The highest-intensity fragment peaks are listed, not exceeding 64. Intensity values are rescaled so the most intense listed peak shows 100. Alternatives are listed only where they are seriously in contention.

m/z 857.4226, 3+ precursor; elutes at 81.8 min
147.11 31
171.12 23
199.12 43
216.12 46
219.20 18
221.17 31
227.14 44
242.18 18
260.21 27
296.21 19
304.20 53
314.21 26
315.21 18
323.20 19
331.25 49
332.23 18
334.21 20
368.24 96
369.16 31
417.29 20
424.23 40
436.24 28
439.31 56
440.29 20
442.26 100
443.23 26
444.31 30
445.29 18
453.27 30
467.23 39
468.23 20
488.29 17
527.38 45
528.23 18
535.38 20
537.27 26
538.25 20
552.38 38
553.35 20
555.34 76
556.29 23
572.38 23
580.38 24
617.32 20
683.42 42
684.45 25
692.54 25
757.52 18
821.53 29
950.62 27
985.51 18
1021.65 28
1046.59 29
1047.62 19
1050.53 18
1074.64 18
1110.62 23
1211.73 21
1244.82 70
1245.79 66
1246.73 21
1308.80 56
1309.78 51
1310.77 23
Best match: YGFVLPESQIQPTC[Carbamidomethyl]EETM[Oxidation]LAIK [99%]
Mods: carbamidomethylation on C14 and oxidation on M18
Elemental formula: C114H180N26O37S2
Error: +0.6 ppm
Intensity explained: 33%
Backbone bonds with an ion: 16 of 21
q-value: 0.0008
Order not shown by the fragments: Y1-G2, P6-Q9, I10-Q11
What each peak is: 368.24 (b3); 1308.80 (y11); 1309.78 (y11 iso1); 331.25 (y3); 467.23 (b4); 221.17 (b2); 369.16 (b3 iso1); 147.11 (y1); 444.31 (y4); 821.53 (y7); 1021.65 (b9); 260.21 (y2); 950.62 (y8); 314.21 (y3-NH3); 692.54 (y6); 580.38 (b5); 1110.62 (y9); 1211.73 (y10); 296.21 (y5^2+); 242.18 (y2-H2O)

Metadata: Digestion was done with trypsin. The peptide ions were fragmented by HCD. Fragment tolerance: 0.5 m/z.